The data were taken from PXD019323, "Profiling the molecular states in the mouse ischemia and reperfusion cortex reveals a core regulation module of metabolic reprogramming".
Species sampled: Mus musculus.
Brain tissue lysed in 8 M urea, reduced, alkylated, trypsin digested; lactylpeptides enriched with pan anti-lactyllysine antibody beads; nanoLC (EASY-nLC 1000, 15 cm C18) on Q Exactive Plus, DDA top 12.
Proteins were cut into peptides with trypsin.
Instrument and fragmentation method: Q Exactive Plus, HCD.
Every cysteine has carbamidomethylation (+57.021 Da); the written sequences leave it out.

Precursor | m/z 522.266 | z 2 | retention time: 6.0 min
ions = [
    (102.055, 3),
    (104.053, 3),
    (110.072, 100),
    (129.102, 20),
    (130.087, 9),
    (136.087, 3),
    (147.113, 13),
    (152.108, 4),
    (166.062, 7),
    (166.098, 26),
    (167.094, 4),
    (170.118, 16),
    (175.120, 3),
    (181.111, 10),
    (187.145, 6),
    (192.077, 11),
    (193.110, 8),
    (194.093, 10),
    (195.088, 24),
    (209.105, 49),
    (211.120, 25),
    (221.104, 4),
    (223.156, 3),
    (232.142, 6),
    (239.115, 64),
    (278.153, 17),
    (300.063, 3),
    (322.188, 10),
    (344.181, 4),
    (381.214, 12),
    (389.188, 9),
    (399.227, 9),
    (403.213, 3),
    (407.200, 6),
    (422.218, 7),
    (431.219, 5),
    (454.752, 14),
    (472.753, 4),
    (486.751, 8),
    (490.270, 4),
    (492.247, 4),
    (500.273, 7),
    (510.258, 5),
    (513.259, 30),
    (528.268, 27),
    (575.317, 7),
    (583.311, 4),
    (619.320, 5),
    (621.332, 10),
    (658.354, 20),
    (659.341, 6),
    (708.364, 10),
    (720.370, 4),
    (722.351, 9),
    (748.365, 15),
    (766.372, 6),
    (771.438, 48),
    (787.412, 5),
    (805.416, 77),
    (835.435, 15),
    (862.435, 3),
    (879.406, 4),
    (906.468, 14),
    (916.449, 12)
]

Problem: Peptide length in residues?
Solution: 8 residues in total.

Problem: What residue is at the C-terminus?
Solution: Lysine, K.

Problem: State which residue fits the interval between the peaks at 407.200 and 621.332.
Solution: Spacing 214.132 -> lysine (K) with hydroxyisobutyrylation, residue mass 214.132.

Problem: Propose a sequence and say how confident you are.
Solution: HTPSK[hydroxyisobutyryl]EMK
Probability correct: 90%
Alternative assignments: none in contention

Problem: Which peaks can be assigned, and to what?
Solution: E immonium 102.055, M immonium 104.053, H immonium 110.072, y1-H2O 129.102, y1-NH3 130.087, y1 147.113, a2 211.120, b2-H2O 221.104, b2 239.115, y2 278.153, K[hydroxyisobutyryl]E internal 344.181, PSK[hydroxyisobutyryl]-H2O internal 381.214, y3-H2O 389.188, PSK[hydroxyisobutyryl] internal 399.227, y6^2+ 403.213, y3 407.200, SK[hydroxyisobutyryl]E internal 431.219, TPSK[hydroxyisobutyryl] internal 500.273, p-H2O^2+ 513.259, PSK[hydroxyisobutyryl]E internal 528.268, b5-H2O 619.320, y4 621.332, y5 708.364, b6-H2O 748.365, b6 766.372, y6-H2O 787.412, y6 805.416, b7-H2O 879.406, y7 906.468